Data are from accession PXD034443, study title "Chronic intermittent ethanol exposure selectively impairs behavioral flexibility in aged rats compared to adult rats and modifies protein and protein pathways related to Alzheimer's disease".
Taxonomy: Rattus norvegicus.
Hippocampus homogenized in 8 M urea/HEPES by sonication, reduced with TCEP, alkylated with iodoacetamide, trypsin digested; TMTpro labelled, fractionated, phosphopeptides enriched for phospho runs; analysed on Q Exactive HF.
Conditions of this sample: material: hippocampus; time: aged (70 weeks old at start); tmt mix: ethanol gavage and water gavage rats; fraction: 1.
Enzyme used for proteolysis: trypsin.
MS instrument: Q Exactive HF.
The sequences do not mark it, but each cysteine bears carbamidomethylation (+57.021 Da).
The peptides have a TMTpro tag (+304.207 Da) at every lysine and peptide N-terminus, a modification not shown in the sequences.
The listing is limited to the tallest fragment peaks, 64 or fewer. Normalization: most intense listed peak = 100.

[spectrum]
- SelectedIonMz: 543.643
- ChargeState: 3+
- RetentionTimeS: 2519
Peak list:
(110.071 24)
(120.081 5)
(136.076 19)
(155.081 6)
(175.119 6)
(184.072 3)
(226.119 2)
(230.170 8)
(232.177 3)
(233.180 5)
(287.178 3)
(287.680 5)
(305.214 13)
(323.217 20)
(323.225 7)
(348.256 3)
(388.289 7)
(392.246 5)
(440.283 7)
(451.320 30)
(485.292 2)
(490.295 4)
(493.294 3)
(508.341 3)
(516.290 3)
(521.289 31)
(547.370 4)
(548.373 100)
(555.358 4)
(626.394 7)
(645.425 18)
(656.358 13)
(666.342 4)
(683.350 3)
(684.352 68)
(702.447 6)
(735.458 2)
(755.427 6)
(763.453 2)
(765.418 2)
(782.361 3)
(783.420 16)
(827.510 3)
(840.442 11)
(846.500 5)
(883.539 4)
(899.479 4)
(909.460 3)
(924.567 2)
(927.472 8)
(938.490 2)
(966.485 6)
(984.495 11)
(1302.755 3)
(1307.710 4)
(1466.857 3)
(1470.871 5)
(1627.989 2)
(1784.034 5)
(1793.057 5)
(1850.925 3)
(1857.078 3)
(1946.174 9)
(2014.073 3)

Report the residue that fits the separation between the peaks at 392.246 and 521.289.
It works out to 129.043, which fits glutamate (E) (residue mass 129.043).

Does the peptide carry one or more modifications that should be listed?
Negative.

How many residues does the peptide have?
Number of residues: 10.

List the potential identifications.
1) SEYVGSGPPK, very high, 99%

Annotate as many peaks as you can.
136.076 (Imm-Y) | 155.081 (internal-GP) | 305.214 (cleaved tag) | 323.217 (y3++) | 392.246 (b1) | 451.320 (y1) | 493.294 (a2) | 521.289 (b2) | 548.373 (y2) | 645.425 (y3) | 656.358 (a3) | 666.342 (b3-H2O) | 684.352 (b3) | 702.447 (y4) | 755.427 (a4) | 783.420 (b4) | 840.442 (b5) | 846.500 (y6) | 899.479 (a6) | 909.460 (b6-H2O) | 927.472 (b6) | 966.485 (b7-H2O) | 984.495 (b7)

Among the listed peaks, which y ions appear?
y1, y2, y3, y4 and y6.

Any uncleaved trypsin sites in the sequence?
Zero missed sites.